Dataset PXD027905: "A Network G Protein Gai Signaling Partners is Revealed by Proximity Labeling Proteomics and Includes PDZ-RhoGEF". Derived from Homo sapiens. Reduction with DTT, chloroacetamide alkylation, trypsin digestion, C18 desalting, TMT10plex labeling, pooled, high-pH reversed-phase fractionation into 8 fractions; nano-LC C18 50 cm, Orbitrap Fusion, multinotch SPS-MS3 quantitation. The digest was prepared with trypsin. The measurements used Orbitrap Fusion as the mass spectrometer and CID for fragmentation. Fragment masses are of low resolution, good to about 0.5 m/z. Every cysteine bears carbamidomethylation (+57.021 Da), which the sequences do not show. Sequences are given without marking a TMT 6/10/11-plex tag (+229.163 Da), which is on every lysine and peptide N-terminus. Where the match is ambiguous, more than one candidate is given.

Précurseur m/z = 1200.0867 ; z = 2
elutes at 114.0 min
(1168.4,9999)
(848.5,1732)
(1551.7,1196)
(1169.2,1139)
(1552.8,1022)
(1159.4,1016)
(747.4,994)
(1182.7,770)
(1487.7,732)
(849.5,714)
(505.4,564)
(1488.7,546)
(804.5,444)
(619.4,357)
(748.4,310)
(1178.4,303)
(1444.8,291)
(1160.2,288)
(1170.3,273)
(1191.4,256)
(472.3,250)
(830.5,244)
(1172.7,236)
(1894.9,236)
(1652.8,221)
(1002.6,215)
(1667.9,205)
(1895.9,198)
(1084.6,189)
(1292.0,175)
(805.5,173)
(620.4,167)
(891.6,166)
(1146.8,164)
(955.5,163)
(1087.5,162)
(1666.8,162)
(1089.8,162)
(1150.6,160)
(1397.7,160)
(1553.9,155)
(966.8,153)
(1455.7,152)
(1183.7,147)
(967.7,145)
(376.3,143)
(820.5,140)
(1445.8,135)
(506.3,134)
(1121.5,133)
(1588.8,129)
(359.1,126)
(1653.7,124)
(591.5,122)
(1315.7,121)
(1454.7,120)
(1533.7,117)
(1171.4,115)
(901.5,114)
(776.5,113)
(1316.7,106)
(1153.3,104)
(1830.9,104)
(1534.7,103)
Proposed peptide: ELFQTPGPSEESM[Oxidation]TDEK 99%
PTMs: oxidation on M13 | Chemical formula: C97[13C]8H165N21[15N]2O38S | Backbone bonds with an ion: 9 of 16 | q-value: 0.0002 | Protein: Proliferation marker protein Ki-67 (MKI67, P46013) | Residues: 1107-1123 | Observed mass: 2398.159 Da
Marked peaks:
(1168.4,9999) "unassigned"
(848.5,1732) "b5"
(1551.7,1196) "y12"
(1169.2,1139) "unassigned"
(1552.8,1022) "y12+i"
(1159.4,1016) "unassigned"
(747.4,994) "b4"
(1182.7,770) "unassigned"
(1487.7,732) "unassigned"
(849.5,714) "b5+i"
(505.4,564) "y2"
(1488.7,546) "unassigned"
(804.5,444) "unassigned"
(619.4,357) "b3"
(748.4,310) "b4+i"
(1178.4,303) "unassigned"
(1444.8,291) "b11"
(1160.2,288) "unassigned"
(1170.3,273) "unassigned"
(1191.4,256) "unassigned"
(472.3,250) "b2"
(830.5,244) "b5-H2O"
(1172.7,236) "unassigned"
(1894.9,236) "b15"
(1652.8,221) "y13"
(1002.6,215) "b7"
(1667.9,205) "unassigned"
(1895.9,198) "b15+i"
(1084.6,189) "y7"
(1292.0,175) "unassigned"
(805.5,173) "unassigned"
(620.4,167) "unassigned"
(891.6,166) "unassigned"
(1146.8,164) "unassigned"
(955.5,163) "y6"
(1087.5,162) "unassigned"
(1666.8,162) "unassigned"
(1089.8,162) "unassigned"
(1150.6,160) "unassigned"
(1397.7,160) "unassigned"
(1553.9,155) "unassigned"
(966.8,153) "unassigned"
(1455.7,152) "unassigned"
(1183.7,147) "unassigned"
(967.7,145) "unassigned"
(376.3,143) "y1"
(820.5,140) "unassigned"
(1445.8,135) "b11+i"
(506.3,134) "y2+i"
(1121.5,133) "unassigned"
(1588.8,129) "unassigned"
(359.1,126) "unassigned"
(1653.7,124) "y13+i"
(591.5,122) "unassigned"
(1315.7,121) "b10"
(1454.7,120) "unassigned"
(1533.7,117) "unassigned"
(1171.4,115) "unassigned"
(901.5,114) "unassigned"
(776.5,113) "unassigned"
(1316.7,106) "b10+i"
(1153.3,104) "unassigned"
(1830.9,104) "unassigned"
(1534.7,103) "unassigned"